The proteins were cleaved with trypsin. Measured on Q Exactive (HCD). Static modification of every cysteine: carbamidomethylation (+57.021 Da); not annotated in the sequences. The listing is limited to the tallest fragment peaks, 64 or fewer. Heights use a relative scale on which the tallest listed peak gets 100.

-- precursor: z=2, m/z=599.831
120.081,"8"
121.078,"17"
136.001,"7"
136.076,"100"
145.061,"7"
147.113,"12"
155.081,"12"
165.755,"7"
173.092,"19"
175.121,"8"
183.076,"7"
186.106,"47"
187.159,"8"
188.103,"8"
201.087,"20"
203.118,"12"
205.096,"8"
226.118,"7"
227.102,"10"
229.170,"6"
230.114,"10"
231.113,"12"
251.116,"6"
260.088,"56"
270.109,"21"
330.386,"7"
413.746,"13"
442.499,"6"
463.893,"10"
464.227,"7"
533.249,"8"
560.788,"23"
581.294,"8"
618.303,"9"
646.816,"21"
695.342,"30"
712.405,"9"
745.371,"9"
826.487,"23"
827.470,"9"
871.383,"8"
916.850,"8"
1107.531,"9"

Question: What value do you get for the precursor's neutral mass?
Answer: 1197.647 Da. Working: subtract the proton mass 1.00728 from the m/z, then multiply by 2.

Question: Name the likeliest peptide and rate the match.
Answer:
1) SGDLPQPIMLK [fairly high]

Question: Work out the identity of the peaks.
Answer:
145.06,b2
147.11,y1
260.09,b3
413.75,y7++
695.34,b7
712.41,y6-NH3
826.49,y7